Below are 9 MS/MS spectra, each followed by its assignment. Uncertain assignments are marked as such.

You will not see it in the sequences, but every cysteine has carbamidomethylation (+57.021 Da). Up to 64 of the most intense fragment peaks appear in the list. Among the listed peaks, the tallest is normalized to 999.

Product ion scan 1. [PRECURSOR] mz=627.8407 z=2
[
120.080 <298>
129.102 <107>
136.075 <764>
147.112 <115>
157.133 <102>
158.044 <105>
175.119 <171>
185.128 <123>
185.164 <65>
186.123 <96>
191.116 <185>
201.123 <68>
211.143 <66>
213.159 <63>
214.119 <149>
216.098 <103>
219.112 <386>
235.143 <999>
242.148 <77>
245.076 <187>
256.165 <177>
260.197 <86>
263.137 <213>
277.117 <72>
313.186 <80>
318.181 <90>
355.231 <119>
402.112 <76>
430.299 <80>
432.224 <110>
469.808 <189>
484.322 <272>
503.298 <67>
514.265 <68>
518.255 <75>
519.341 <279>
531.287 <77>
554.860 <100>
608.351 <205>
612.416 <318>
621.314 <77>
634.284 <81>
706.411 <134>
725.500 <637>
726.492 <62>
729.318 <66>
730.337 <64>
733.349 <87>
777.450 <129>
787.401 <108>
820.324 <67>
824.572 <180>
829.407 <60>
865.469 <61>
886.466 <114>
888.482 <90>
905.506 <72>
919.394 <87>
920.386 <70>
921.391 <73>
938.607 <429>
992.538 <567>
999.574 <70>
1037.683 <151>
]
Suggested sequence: YVSQAFEAVIK (confidence 0.99)
Interpreted peaks: 235.143 is a2, 136.075 is imm Y, 992.538 is y9, 120.080 is imm F, 263.137 is b2, 706.411 is y6, 777.450 is y7, 147.112 is y1, 129.102 is y1-H2O, 888.482 is y8-NH3, 260.197 is y2, 430.299 is y4, 905.506 is y8

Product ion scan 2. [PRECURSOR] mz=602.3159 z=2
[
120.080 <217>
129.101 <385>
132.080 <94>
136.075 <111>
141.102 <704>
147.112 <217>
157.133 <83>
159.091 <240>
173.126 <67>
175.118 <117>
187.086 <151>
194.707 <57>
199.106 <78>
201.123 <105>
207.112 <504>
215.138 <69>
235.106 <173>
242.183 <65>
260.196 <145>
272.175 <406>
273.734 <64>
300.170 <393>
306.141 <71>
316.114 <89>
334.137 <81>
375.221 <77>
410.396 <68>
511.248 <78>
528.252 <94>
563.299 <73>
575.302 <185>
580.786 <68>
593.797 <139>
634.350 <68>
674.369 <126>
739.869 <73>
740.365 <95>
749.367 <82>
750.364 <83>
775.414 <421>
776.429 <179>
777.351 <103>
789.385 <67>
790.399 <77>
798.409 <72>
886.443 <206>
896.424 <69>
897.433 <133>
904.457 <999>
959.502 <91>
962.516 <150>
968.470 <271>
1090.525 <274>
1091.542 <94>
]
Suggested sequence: IWETVAEDLK (confidence 0.99)
Interpreted peaks: 904.457 is y8, 775.414 is y7, 272.175 is a2, 300.170 is b2, 129.101 is y1-H2O, 1090.525 is y9, 159.091 is imm W, 147.112 is y1, 886.443 is y8-H2O, 575.302 is y5, 260.196 is y2, 593.797 is parent-NH3^2, 674.369 is y6, 201.123 is internal-TV, 316.114 is internal-AED, 375.221 is y3, 173.126 is internal-TV-CO, 242.183 is y2-H2O

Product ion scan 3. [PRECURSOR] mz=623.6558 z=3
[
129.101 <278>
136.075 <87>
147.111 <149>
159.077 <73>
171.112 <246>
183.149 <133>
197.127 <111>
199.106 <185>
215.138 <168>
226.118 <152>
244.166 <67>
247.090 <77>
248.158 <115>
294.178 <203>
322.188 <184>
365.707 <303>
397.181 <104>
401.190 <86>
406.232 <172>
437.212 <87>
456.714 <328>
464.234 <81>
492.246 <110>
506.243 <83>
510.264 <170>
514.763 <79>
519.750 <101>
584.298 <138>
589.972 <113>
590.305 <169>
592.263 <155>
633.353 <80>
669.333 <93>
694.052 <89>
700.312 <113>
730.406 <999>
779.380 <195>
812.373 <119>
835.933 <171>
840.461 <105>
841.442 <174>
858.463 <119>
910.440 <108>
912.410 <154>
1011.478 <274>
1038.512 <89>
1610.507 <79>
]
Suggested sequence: TPIGYHDQVQPQVSATK (confidence 0.99)
Interpreted peaks: 730.406 is y7, 456.714 is b8^2, 365.707 is y7^2, 129.101 is y1-H2O, 1011.478 is b9, 171.112 is a2, 294.178 is b3-H2O, 779.380 is y14^2, 199.106 is b2, 841.442 is y8-NH3, 406.232 is y4, 835.933 is y15^2, 590.305 is y16^3 M+1, 912.410 is b8, 226.118 is internal-QP, 147.111 is y1, 584.298 is internal-PQVSAT, 858.463 is y8, 248.158 is y2, 589.972 is y16^3, 840.461 is y8-H2O, 669.333 is b6, 136.075 is imm Y, 506.243 is b9^2, 633.353 is y6, 159.077 is internal-SA

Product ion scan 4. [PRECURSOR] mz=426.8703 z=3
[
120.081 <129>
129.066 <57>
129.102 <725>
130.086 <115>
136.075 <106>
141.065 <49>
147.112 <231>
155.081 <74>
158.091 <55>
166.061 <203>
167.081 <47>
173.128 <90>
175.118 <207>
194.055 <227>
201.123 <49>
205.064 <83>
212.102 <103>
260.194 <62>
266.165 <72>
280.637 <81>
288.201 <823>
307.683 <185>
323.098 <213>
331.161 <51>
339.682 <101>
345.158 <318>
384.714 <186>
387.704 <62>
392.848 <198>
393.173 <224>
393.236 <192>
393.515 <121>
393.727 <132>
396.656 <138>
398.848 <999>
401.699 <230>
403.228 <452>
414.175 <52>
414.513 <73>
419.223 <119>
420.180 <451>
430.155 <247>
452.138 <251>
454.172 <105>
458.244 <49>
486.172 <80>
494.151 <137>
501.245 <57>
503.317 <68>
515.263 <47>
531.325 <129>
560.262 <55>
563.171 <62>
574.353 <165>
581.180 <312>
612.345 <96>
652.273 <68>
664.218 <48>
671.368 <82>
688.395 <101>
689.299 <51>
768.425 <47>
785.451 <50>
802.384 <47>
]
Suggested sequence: M[Oxidation]GSSDPNADKIK (confidence 0.90)
Interpreted peaks: 129.102 is y1-H2O, 430.155 is b5-CH4SO, 147.112 is y1, 384.714 is y7-NH3^2, 574.353 is y5, 494.151 is b5, 130.086 is y1-NH3, 688.395 is y6, 205.064 is b2, 671.368 is y6-NH3, 503.317 is y4, 260.194 is y2, 785.451 is y7, 141.065 is b2-CH4SO, 768.425 is y7-NH3

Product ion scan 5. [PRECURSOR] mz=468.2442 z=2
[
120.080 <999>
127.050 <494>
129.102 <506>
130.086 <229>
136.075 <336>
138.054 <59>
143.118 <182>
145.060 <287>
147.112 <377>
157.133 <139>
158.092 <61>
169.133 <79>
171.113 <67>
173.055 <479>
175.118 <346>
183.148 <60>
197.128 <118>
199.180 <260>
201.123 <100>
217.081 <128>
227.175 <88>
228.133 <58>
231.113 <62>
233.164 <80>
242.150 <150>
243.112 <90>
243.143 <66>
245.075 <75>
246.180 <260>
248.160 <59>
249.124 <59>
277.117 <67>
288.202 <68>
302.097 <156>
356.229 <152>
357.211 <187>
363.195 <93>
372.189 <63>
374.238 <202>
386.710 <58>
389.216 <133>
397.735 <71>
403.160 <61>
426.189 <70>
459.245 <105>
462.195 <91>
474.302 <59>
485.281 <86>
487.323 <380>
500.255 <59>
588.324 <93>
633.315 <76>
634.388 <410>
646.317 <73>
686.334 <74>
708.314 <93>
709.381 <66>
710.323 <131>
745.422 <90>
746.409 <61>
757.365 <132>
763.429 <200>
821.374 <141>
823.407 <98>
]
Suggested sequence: GDEFIQVK (confidence 0.99)
Interpreted peaks: 120.080 is imm F, 129.102 is y1-H2O, 173.055 is b2, 634.388 is y5, 487.323 is y4, 147.112 is y1, 145.060 is a2, 246.180 is y2, 130.086 is y1-NH3, 374.238 is y3, 763.429 is y6, 357.211 is y3-NH3, 302.097 is b3, 356.229 is y3-H2O, 242.150 is internal-IQ, 389.216 is internal-FIQ, 217.081 is internal-DE-CO, 745.422 is y6-H2O, 245.075 is internal-DE, 277.117 is internal-EF, 746.409 is y6-NH3, 249.124 is internal-EF-CO, 228.133 is internal-QV

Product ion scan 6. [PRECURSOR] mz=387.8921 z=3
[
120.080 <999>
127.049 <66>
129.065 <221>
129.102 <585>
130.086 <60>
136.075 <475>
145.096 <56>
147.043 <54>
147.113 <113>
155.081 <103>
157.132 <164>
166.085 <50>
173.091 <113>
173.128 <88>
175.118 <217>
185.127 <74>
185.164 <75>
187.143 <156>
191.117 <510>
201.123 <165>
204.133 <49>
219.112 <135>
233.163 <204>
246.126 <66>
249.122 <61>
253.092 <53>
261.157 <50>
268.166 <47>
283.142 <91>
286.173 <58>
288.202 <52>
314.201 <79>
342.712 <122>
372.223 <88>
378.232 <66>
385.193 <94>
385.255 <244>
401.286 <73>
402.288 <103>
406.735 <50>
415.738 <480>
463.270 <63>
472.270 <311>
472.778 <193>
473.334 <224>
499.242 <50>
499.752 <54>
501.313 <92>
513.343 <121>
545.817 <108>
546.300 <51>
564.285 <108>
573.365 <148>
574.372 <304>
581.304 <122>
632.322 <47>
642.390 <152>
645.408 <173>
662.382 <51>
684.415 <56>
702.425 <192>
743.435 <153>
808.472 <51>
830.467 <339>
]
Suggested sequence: AFISTEKPIR (confidence 0.99)
Interpreted peaks: 120.080 is imm F, 191.117 is a2, 415.738 is y7^2, 830.467 is y7, 385.255 is y3, 175.118 is y1, 743.435 is y6, 642.390 is y5, 219.112 is b2, 513.343 is y4, 545.817 is y9^2, 372.223 is y6^2, 463.270 is y8-H2O^2, 288.202 is y2, 406.735 is y7-H2O^2

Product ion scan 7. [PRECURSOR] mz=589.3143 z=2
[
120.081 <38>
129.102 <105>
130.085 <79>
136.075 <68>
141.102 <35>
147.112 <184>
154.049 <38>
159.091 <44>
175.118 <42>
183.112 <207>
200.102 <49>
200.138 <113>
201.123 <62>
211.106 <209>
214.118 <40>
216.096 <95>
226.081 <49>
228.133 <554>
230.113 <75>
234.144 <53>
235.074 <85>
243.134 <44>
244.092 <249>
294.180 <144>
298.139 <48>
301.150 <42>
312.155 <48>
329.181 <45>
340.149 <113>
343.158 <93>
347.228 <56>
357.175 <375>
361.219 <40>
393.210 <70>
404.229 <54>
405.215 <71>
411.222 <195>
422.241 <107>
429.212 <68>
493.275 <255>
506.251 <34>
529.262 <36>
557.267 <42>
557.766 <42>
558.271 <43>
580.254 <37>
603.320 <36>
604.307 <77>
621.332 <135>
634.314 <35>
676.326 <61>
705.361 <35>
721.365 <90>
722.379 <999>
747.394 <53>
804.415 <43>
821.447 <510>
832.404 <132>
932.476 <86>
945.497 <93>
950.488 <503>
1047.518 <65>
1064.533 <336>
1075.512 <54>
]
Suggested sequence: INEVTQAQFK (confidence 0.99)
Interpreted peaks: 722.379 is y6, 228.133 is b2, 821.447 is y7, 950.488 is y8, 357.175 is b3, 1064.533 is y9, 493.275 is y4, 244.092 is internal-NE, 211.106 is b2-NH3, 183.112 is internal-VT-H2O, 147.112 is y1, 294.180 is y2, 621.332 is y5, 200.138 is a2, 340.149 is b3-NH3, 422.241 is y3, 129.102 is y1-H2O, 216.096 is internal-NE-CO, 343.158 is internal-NEV, 932.476 is y8-H2O, 130.085 is y1-NH3, 604.307 is y5-NH3, 230.113 is internal-TQ, 405.215 is y3-NH3, 201.123 is internal-VT, 404.229 is y3-H2O, 226.081 is internal-NE-H2O, 200.102 is internal-QA, 329.181 is a3, 804.415 is y7-NH3, 301.150 is internal-TQA, 120.081 is imm F

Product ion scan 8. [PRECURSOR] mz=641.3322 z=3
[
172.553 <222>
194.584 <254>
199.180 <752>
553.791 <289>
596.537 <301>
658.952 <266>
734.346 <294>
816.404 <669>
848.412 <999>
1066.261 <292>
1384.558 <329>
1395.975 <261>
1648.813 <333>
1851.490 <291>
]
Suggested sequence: LLDLVM[Oxidation]DRPWYEISR (confidence 0.60) / none of these (confidence 0.40)
Interpreted peaks: 848.412 is y13^2, 199.180 is a2, 816.404 is b7, 734.346 is y11^2, 553.791 is y8^2

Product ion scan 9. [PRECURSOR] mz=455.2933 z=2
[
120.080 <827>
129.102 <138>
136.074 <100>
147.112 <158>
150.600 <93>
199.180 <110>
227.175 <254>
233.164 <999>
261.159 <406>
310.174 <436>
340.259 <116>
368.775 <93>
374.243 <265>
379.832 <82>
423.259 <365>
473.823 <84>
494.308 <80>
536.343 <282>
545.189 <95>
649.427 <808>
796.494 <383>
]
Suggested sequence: LFIILYK (confidence 0.98)
Interpreted peaks: 233.164 is a2, 120.080 is imm F, 649.427 is y5, 310.174 is y2, 261.159 is b2, 796.494 is y6, 423.259 is y3, 536.343 is y4, 374.243 is b3, 227.175 is internal-II, 147.112 is y1, 129.102 is y1-H2O, 340.259 is internal-IIL, 199.180 is internal-II-CO, 136.074 is imm Y

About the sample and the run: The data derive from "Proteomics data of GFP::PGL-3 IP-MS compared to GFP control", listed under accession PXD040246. Taxon: Caenorhabditis elegans. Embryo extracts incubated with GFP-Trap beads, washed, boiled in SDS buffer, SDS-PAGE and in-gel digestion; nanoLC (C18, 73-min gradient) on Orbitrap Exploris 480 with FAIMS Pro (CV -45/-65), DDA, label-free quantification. Sample details: material: embryos; treatment: heat stress (26 °C); extract: GFP-Trap immunoprecipitation. The enzyme used for digestion was trypsin. MS instrument: Orbitrap Exploris 480 | fragmentation: HCD.